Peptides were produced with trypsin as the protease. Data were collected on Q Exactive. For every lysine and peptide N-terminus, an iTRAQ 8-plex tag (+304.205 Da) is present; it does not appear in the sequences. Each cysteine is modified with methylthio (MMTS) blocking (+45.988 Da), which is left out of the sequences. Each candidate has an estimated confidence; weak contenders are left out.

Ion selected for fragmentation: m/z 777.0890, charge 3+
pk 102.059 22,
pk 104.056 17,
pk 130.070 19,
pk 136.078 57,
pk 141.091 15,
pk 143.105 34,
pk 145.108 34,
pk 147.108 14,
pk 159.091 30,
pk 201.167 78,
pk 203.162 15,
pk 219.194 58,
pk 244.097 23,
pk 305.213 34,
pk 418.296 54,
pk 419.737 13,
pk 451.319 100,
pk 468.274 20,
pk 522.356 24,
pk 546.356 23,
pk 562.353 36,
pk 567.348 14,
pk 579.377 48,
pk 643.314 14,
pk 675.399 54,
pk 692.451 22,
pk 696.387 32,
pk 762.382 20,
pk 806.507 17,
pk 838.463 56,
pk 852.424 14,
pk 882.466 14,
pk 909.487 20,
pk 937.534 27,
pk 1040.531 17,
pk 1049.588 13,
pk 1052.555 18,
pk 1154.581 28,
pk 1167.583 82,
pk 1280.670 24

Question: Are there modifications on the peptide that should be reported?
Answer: No modification to report.

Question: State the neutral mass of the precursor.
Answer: By the relation M = (m/z − 1.00728) × 3, M is 2328.245 Da.

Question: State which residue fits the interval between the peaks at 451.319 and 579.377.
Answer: Observed difference: 128.058. Matching residue: glutamine (Q). Residue mass: 128.059.

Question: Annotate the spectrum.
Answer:
m/z 451.319: y(1) +K
m/z 579.377: y(2) +Q
m/z 806.507: y(4) +NI
m/z 468.274: y(5)(2+) +E
m/z 1049.588: y(6) +N
m/z 418.296: b(1) +L
m/z 546.356: b(2) +Q
m/z 675.399: b(3) +E
m/z 838.463: b(4) +Y
m/z 937.534: b(5) +V
m/z 1052.555: b(6) +D
m/z 1167.583: b(7) +D
m/z 1280.670: b(8) +I
m/z 562.353: y(2)-NH3
m/z 136.078: imm. Y
m/z 305.213: intact tag

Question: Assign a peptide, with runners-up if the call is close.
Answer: LQEYVDDINENIQK
Confidence: confident
Probable co-eluting peptide: YVEWSANMMEEEAK (3+), giving y(2) 522.356, b(2) 567.348, b(3) 696.387, b(4) 882.466, y(5) 909.487, b(6) 1040.531, b(7) 1154.581